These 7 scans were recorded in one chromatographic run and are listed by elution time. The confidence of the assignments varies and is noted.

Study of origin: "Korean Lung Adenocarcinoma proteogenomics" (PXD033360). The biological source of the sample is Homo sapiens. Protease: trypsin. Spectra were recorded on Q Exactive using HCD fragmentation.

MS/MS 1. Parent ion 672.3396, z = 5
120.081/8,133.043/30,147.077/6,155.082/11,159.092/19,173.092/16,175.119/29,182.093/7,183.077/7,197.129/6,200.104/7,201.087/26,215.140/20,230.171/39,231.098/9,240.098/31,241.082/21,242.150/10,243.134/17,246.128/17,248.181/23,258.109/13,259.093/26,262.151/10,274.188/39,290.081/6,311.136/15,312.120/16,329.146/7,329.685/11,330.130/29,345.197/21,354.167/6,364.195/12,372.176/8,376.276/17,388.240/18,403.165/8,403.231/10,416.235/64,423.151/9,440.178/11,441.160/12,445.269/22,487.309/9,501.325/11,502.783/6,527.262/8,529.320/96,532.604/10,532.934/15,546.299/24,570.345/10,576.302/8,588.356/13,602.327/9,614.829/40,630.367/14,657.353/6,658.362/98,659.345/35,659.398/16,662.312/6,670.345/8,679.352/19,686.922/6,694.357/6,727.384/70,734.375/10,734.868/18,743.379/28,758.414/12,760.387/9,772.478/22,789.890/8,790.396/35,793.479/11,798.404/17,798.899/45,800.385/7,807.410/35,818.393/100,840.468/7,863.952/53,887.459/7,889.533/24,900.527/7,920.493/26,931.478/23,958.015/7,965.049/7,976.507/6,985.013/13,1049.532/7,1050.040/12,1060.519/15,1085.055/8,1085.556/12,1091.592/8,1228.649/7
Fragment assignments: 818.393 [b5] | 658.362 [b4] | 529.320 [b3] | 416.235 [b2] | 863.952 [y12^2] | 798.899 [y11-NH3^2] | 614.829 [y8^2] | 230.171 [intact tag] | 274.188 [y2] | 790.396 [a5] | 807.410 [y11^2] | 240.098 [int(EQ-H2O)] | 133.043 [imm(C(cam))] | 330.130 [int(AEE)] | 175.119 [y1] | 743.379 [y10^2] | 201.087 [int(AE)] | 259.093 [int(EE)] | 920.493 [y13^2] | 889.533 [y5] | 546.299 [y7^2] | 931.478 [b6] | 445.269 [y5^2] | 345.197 [b1] | 241.082 [int(EE-H2O)] | 215.140 [int(LE-CO)] | 679.352 [y9^2] | 388.240 [a2] | 734.868 [y10-NH3^2] | 798.404 [y11-H2O^2] | 243.134 [int(LE)] | 173.092 [int(AE-CO)] | 312.120 [int(AEE-H2O)] | 311.136 [int(EQA-H2O)] | 1060.519 [b7] | 630.367 [a4] | 985.013 [y14^2] | 258.109 [int(EQ)] | 1050.040 [y15^2 M+1] | 1085.556 [y16^2 M+1] | 501.325 [a3] | 734.375 [y10-H2O^2] | 403.231 [y3] | 242.150 [int(IQ)] | 231.098 [int(EE-CO)] | 487.309 [int(K(+229.16)E)] | 372.176 [int(EEI)] | 576.302 [y12^3] | 670.345 [y9-H2O^2] | 1091.592 [y7] | 1085.055 [y16^2] | 403.165 [int(LEC(+57.02))] | 1228.649 [y8] | 183.077 [int(AE-H2O)] | 200.104 [int(QA)] | 800.385 [b5-H2O] | 1049.532 [y15^2] | 329.146 [int(EQA)] | 354.167 [int(EEI-H2O)] | 502.783 [y6^2] | 290.081 [int(EC(+57.02))] | 976.507 [y14-NH3^2]
Peptide: (+229.16)-DALEC(+57.02)LEQAEEIIQQEHSDK(+229.16)EEVR with an M+1 precursor, 99%
Monoisotopic mass: 3355.6608 Da; Share of listed intensity explained: 74%

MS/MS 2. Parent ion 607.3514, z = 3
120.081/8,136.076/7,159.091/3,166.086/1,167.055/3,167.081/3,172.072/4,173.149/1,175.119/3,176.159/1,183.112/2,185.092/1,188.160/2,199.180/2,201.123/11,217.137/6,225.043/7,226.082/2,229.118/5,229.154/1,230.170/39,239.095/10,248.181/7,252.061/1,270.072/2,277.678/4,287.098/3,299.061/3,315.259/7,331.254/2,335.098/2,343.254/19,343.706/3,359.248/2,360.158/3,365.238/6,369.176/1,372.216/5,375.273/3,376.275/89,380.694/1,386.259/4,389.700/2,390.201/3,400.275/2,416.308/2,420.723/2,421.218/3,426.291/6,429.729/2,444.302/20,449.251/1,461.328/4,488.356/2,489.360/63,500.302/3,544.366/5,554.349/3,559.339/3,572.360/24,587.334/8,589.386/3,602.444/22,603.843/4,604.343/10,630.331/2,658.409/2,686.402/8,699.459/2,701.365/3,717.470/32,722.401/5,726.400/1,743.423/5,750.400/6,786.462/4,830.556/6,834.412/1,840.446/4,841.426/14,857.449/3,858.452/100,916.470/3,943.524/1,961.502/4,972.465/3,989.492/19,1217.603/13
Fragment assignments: 858.452 [b6] | 376.275 [y1] | 489.360 [y2] | 230.170 [intact tag] | 717.470 [y4] | 572.360 [b3] | 602.444 [y3] | 444.302 [b2] | 343.254 [b1] | 989.492 [b7] | 841.426 [b6-NH3] | 1217.603 [b9] | 201.123 [int(LD-CO)] | 686.402 [b4] | 315.259 [a1] | 830.556 [y5] | 426.291 [b2-H2O] | 743.423 [b5] | 229.118 [int(LD)] | 544.366 [a3] | 172.072 [int(NG)] | 840.446 [b6-H2O] | 961.502 [a7] | 360.158 [int(DML)] | 972.465 [b7-NH3] | 287.098 [int(NGD)] | 554.349 [b3-H2O] | 699.459 [y4-H2O] | 658.409 [a4] | 416.308 [a2] | 359.248 [y1-NH3] | 726.400 [b5-NH3]
Peptide: (+229.16)-LTQNGDMLDLLK(+229.16) with an M+1 precursor, 99%
Monoisotopic mass: 1818.0327 Da; Share of listed intensity explained: 74%

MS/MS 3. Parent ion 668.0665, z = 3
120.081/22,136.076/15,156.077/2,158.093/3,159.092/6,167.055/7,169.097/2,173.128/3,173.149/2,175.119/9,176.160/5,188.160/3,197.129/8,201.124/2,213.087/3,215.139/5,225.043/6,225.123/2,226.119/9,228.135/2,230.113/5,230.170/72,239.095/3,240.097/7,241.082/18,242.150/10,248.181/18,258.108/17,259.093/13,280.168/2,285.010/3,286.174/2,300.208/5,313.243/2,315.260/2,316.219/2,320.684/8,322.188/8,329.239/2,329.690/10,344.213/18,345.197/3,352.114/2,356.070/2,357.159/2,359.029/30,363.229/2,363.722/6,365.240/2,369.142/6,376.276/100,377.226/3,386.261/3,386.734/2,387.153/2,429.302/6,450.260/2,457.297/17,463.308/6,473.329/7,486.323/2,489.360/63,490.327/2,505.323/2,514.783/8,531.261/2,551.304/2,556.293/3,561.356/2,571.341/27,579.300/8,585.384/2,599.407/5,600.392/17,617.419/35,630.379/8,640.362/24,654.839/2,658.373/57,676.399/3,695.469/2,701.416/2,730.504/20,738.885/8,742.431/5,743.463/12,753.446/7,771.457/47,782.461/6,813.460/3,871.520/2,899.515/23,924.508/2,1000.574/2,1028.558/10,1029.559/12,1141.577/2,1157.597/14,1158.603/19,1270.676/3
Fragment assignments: 376.276 [y1] | 230.170 [intact tag] | 489.360 [y2] | 658.373 [b4] | 771.457 [b5] | 617.419 [y3] | 571.341 [b3] | 640.362 [b4-H2O] | 899.515 [b6] | 730.504 [y4] | 1158.603 [b8 M+1] | 241.082 [int(EE-H2O)] | 344.213 [b1] | 457.297 [b2] | 258.108 [int(QE)] | 600.392 [y3-NH3] | 1157.597 [b8] | 259.093 [int(EE)] | 1029.559 [b7 M+1] | 743.463 [a5] | 1028.558 [b7] | 242.150 [int(LQ)] | 630.379 [a4] | 240.097 [int(QE-H2O)] | 753.446 [b5-H2O] | 369.142 [int(QEE-H2O)] | 429.302 [a2] | 230.113 [int(QE-CO)] | 599.407 [y3-H2O] | 1270.676 [b9] | 173.128 [int(SL-CO)] | 387.153 [int(QEE)] | 201.124 [int(SL)] | 871.520 [a6] | 316.219 [a1] | 228.135 [int(IN)]
Peptide: (+229.16)-NINSLQEELLQLK(+229.16) with an M+2 precursor, 99%
Monoisotopic mass: 1999.1719 Da; Share of listed intensity explained: 69%

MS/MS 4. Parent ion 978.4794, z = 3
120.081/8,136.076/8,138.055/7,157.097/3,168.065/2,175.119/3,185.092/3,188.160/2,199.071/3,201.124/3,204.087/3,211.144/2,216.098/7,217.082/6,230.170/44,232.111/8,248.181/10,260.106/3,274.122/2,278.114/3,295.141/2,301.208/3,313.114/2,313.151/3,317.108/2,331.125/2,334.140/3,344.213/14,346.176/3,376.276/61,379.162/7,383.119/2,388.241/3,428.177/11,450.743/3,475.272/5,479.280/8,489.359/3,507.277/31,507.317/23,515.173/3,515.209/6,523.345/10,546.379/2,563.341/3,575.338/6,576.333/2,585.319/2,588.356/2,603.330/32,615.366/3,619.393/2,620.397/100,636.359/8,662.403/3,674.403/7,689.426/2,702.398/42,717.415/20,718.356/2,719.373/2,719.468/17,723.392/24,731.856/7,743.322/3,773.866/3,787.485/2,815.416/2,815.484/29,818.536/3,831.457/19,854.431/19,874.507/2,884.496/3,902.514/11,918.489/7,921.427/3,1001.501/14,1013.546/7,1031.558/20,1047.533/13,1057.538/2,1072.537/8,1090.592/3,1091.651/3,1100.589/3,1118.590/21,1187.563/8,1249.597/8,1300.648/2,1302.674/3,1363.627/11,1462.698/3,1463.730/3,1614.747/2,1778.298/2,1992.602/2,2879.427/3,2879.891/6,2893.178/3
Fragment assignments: 376.276 [y1] | 230.170 [intact tag] | 702.398 [b5] | 603.330 [b4] | 815.484 [b6] | 723.392 [y4] | 507.317 [y2] | 1118.590 [b9] | 1031.558 [b8] | 854.431 [y5] | 1001.501 [y6] | 428.177 [int(PSQD)] | 902.514 [b7] | 1072.537 [y7] | 1187.563 [y8] | 636.359 [y3] | 120.081 [imm(F)] | 216.098 [int(SQ)] | 674.403 [a5] | 1013.546 [b8-H2O] | 217.082 [int(SE)] | 575.338 [a4] | 515.209 [int(PSQDS)] | 475.272 [b3] | 388.241 [b2] | 201.124 [int(LS)] | 1100.589 [b9-H2O] | 1090.592 [a9] | 313.151 [int(PSQ)] | 884.496 [b7-H2O] | 199.071 [int(SE-H2O)] | 185.092 [int(SP)] | 301.208 [b1] | 1302.674 [b11] | 334.140 [int(DAF)] | 157.097 [int(SP-CO)] | 585.319 [b4-H2O] | 1300.648 [y9] | 331.125 [int(SQD)] | 295.141 [int(PSQ-H2O)] | 787.485 [a6] | 313.114 [int(SQD-H2O)]
Peptide: (+229.16)-ASSQVLSESPSQDSLDAFMSEMK(+229.16) with an M+1 precursor, 70%; alternatively (+229.16)-ASSQVLSESPSQ(+0.98)DSLDAFMSEMK(+229.16), 30%

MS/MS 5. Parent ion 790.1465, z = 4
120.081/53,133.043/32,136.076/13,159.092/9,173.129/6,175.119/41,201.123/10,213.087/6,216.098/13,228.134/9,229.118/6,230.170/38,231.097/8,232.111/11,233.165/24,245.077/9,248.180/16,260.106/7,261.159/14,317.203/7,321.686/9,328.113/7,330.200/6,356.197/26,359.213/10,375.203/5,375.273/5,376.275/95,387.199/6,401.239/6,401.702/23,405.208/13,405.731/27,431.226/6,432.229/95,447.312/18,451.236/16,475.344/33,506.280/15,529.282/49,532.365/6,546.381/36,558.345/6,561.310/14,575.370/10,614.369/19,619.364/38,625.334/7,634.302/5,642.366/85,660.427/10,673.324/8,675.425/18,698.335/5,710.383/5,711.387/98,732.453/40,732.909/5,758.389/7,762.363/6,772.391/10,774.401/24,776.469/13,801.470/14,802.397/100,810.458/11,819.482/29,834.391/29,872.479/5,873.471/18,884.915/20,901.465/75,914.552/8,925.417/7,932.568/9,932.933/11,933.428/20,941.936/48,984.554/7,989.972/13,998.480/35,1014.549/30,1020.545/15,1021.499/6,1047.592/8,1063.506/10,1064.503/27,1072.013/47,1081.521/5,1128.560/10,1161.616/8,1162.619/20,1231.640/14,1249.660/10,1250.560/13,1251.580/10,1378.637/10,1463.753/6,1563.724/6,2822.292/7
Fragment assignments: 802.397 [b5] | 432.229 [b2] | 642.366 [b4] | 901.465 [b6] | 120.081 [imm(F)] | 529.282 [b3] | 941.936 [y15^2] | 1072.013 [y17^2] | 175.119 [y1] | 230.170 [intact tag] | 998.480 [y16^2] | 133.043 [imm(C(cam))] | 1014.549 [b7] | 834.391 [y13^2] | 1064.503 [y8-NH3] | 774.401 [a5] | 233.165 [int(LF-CO)] | 933.428 [y15-NH3^2] | 884.915 [y14^2] | 1162.619 [b8 M+1] | 614.369 [a4] | 873.471 [a6] | 561.310 [y4] | 261.159 [int(LF)] | 136.076 [imm(Y)] | 216.098 [int(NT)] | 989.972 [y16-NH3^2] | 405.208 [y3] | 232.111 [int(C(+57.02)V-CO)] | 932.933 [y15-H2O^2] | 1063.506 [y8-H2O] | 772.391 [y6-NH3] | 1128.560 [y18^2] | 1378.637 [y10-NH3] | 201.123 [int(EV-CO)] | 228.134 [int(LN)] | 159.092 [imm(W)] | 673.324 [y5-NH3] | 1161.616 [b8] | 231.097 [int(TE)] | 260.106 [int(C(+57.02)V)] | 317.203 [b1] | 229.118 [int(EV)] | 213.087 [int(DP)] | 762.363 [y11^2] | 387.199 [y3-H2O] | 1563.724 [y12-NH3] | 375.203 [int(FLN)] | 634.302 [y9^2] | 1081.521 [y8] | 698.335 [y10^2]
Peptide: (+229.16)-SDPLC(+57.02)VLFLNTSGQQWYEVERTER with an M+1 precursor, 99%
Monoisotopic mass: 3155.5549 Da; Share of listed intensity explained: 59%

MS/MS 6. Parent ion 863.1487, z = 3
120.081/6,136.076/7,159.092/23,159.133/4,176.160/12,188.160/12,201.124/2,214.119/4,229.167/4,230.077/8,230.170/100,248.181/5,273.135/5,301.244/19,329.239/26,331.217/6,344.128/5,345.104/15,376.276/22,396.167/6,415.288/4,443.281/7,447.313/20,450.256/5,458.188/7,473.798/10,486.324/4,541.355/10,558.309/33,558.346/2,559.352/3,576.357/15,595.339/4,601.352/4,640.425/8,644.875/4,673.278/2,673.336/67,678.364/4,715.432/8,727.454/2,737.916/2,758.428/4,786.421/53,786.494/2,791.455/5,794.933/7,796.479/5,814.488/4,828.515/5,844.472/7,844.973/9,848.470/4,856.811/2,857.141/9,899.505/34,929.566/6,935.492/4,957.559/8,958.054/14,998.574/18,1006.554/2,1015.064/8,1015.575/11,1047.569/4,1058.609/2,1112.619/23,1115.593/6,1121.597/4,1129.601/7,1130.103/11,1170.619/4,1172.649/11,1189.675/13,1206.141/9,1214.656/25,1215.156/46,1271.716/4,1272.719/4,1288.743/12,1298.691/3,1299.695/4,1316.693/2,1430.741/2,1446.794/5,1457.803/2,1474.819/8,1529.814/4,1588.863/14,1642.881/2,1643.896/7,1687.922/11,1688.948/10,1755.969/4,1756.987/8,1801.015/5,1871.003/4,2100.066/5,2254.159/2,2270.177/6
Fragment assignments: 230.170 [intact tag] | 673.336 [b4] | 786.421 [b5] | 899.505 [b6] | 558.309 [b3] | 329.239 [b1] | 1112.619 [b8] | 159.092 [imm(W)] | 376.276 [y1] | 447.313 [y2] | 301.244 [a1] | 998.574 [b7] | 576.357 [y3] | 345.104 [int(NDD)] | 1588.863 [y11] | 958.054 [y14^2 M+1] | 1189.675 [y8] | 1288.743 [y9] | 1172.649 [y8-NH3] | 1130.103 [y17^2 M+1] | 1687.922 [y12] | 473.798 [y6^2] | 844.973 [y12^2 M+1] | 857.141 [prec-NH3^3] | 230.077 [int(ND)] | 957.559 [y14^2] | 1474.819 [y10] | 1015.064 [y15^2] | 715.432 [y4-NH3] | 844.472 [y12^2] | 458.188 [int(NDDI)] | 794.933 [y11^2] | 443.281 [b2] | 1129.601 [y17^2] | 929.566 [y6-NH3] | 1801.015 [y13] | 828.515 [y5-NH3] | 214.119 [int(VN)] | 595.339 [y8^2] | 415.288 [a2] | 758.428 [a5] | 1272.719 [y9-NH3 M+1] | 1299.695 [b9 M+1] | 644.875 [y9^2] | 1271.716 [y9-NH3] | 1298.691 [b9] | 559.352 [y3-H2O M+1] | 558.346 [y3-H2O] | 1006.554 [y15-NH3^2] | 737.916 [y10^2] | 1058.609 [y7-NH3] | 1457.803 [y10-NH3] | 856.811 [prec-H2O^3]
Peptide: (+229.16)-VNDDIIVNWVNETLREAK(+229.16) with an M+1 precursor, 99%
Monoisotopic mass: 2585.4219 Da; Share of listed intensity explained: 70%

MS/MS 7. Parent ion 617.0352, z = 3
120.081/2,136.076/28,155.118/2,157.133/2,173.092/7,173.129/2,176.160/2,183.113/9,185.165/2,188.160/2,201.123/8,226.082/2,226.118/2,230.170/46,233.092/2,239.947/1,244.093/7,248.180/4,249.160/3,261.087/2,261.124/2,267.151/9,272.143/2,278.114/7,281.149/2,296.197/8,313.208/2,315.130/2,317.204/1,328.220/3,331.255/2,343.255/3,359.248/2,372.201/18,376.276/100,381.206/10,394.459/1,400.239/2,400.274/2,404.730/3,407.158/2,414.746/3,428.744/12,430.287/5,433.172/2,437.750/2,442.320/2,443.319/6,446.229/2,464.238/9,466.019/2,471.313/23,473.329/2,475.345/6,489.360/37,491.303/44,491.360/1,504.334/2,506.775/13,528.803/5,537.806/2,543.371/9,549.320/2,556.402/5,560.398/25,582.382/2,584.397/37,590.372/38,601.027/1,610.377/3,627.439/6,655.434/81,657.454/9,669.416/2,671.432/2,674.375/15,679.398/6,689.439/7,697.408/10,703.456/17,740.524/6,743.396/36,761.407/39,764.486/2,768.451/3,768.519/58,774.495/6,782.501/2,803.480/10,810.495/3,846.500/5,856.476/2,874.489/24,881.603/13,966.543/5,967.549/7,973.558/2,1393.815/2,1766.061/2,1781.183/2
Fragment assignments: 376.276 [y1] | 230.170 [intact tag] | 491.303 [y2] | 761.407 [b5] | 590.372 [y3] | 743.396 [b5-H2O] | 874.489 [b6] | 703.456 [y4] | 674.375 [b4] | 697.408 [b5-CH4SO] | 464.238 [b2] | 774.495 [y5] | 846.500 [a6] | 810.495 [b6-CH4SO] | 610.377 [b4-CH4SO] | 446.229 [b2-H2O] | 400.239 [b2-CH4SO] | 856.476 [b6-H2O] | 359.248 [y1-NH3] | 973.558 [b7]
Peptide: (+229.16)-M(+15.99)SPLSIVTALVDK(+229.16) with an M+1 precursor, 99%
Monoisotopic mass: 1847.0844 Da; Share of listed intensity explained: 41%